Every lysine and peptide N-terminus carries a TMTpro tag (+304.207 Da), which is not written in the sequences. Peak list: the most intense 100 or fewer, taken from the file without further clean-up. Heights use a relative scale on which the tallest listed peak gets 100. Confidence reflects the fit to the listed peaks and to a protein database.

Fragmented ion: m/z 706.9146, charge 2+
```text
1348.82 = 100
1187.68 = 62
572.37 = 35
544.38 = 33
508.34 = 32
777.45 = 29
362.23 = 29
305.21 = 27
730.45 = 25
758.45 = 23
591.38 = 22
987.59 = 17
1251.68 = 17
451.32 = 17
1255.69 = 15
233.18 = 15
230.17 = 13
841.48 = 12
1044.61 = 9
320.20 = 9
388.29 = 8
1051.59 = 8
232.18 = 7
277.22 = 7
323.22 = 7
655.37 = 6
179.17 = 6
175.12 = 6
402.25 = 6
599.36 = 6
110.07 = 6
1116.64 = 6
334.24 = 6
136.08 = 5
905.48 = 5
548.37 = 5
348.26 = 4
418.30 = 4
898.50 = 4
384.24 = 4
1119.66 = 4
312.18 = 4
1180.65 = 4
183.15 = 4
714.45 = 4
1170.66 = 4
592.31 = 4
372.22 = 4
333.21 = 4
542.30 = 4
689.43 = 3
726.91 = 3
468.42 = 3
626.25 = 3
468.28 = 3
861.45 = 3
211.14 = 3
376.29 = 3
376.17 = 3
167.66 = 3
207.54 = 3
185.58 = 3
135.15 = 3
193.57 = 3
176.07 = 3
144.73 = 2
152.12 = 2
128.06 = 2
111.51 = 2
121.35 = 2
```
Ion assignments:
451.32 y1
508.34 y2
655.37 y3
1051.59 y6
362.23 b1
572.37 b3
758.45 b4
905.48 b5
591.38 y3-CH4SO
777.45 y4-CH4SO
987.59 y6-CH4SO
898.50 b6-CH4SO
334.24 a1
544.38 a3
730.45 a4
305.21 tag ion
135.15 reporter ion
Leading candidate: GPIWM(+15.99)GK
P(correct): 0.95
Chemical formula: C53[13C]14H107N11[15N]4O15S
Calculated monoisotopic mass: 1411.8143 Da
Matched intensity: 43%
Species: Mus musculus
Residues the ladder does not order: P2-I3

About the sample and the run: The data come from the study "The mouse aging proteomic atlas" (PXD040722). Species: Mus musculus. Proteomic atlas of aging across eight mouse tissues (aorta, brain, heart, kidney, liver, lung, gastrocnemius muscle, abdominal skin) from male mice aged 6, 15, 24 and 30 months, with 4 biological replicates per age. Whole-tissue lysates and, for five tissues, a low-soluble protein-enriched fraction were analysed with TMT16plex labelling, so each multiplexed run combines all ages. Sample conditions: strain: C57BL/6J; genotype: wild type; mixed in run: ages 6, 15, 24 and 30 months. The protein sample was treated with trypsin for digestion. Measured on Orbitrap Fusion Lumos.